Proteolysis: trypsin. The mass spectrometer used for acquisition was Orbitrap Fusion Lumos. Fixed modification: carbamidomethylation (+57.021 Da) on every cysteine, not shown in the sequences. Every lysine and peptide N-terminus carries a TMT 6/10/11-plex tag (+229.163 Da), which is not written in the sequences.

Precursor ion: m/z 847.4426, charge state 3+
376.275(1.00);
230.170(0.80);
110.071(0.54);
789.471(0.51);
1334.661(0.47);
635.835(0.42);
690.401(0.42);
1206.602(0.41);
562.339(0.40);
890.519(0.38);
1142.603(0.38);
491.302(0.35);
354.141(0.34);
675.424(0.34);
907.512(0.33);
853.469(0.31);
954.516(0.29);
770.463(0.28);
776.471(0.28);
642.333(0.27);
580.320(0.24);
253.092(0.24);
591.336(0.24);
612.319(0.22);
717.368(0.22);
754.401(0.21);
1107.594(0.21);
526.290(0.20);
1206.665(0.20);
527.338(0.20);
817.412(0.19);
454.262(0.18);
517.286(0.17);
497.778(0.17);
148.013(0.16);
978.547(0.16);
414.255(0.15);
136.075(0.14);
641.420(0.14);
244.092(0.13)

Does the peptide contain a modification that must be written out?
Yes. Reportable: oxidation on M2.

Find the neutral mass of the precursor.
Taking the proton mass 1.00728 off the m/z and then multiplying by 3 gives 2539.306 Da.

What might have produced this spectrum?
TM[+15.9949]IYVTHDQVEAMTLADK
Match confidence: almost certain, 99%
Close rivals: none close

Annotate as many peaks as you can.
376.275 [y1], 491.302 [y2], 562.339 [y3], 675.424 [y4], 776.471 [y5], 907.512 [y6], 454.262 [y6^2], 978.547 [y7], 1107.594 [y8], 1206.665 [y9], 591.336 [b3], 754.401 [b4], 853.469 [b5], 954.516 [b6], 1206.602 [b8], 1334.661 [b9], 717.368 [b10^2], 817.412 [b12^2], 414.255 [b2-64], 527.338 [b3-64], 690.401 [b4-64], 789.471 [b5-64], 890.519 [b6-64], 1142.603 [b8-64], 244.092 [internal DQ], 253.092 [internal HD], 354.141 [internal THD], 110.071 [Imm-H], 136.075 [Imm-Y], 230.170 [whole tag]